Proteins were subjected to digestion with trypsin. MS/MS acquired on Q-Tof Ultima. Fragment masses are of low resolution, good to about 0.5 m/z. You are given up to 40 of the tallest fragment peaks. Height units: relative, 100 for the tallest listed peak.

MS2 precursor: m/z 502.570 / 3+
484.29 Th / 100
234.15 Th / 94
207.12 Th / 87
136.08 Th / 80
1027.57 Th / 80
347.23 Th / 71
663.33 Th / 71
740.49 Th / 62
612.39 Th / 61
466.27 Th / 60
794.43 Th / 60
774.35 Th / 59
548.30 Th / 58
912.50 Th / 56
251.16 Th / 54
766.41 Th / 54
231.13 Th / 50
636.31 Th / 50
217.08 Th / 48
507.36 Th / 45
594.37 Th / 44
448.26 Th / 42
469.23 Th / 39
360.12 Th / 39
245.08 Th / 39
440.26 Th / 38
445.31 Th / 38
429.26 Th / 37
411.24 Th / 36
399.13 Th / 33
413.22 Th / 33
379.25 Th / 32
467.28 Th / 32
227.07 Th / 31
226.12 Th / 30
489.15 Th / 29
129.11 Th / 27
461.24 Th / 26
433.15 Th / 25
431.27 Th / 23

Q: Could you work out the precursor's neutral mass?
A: 1504.688 Da. Working: subtract the proton mass 1.00728 from the m/z, then multiply by 3.

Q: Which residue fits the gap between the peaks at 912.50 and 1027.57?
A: A residue mass of 115.03, that of aspartate (D), matches the observed gap of 115.07.

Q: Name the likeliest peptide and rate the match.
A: YADEDGDKKHLSK (0.99)

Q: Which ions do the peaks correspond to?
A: y4 484.29 | y2 234.15 | a2 207.12 | immonium Y 136.08 | y9 1027.57 | y3 347.23 | y6 740.49 | y5 612.39 | y8 912.50 | y11^2 636.31 | b2-H2O or y2-NH3 217.08 | y1-H2O 129.11 | b4-H2O 461.24

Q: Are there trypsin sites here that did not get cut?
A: Number missed: 2, directly after K8 and K9.

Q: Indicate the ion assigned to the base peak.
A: The peak at m/z 484.29 belongs to y4, i.e. the last 4 residues (HLSK), charge 1+.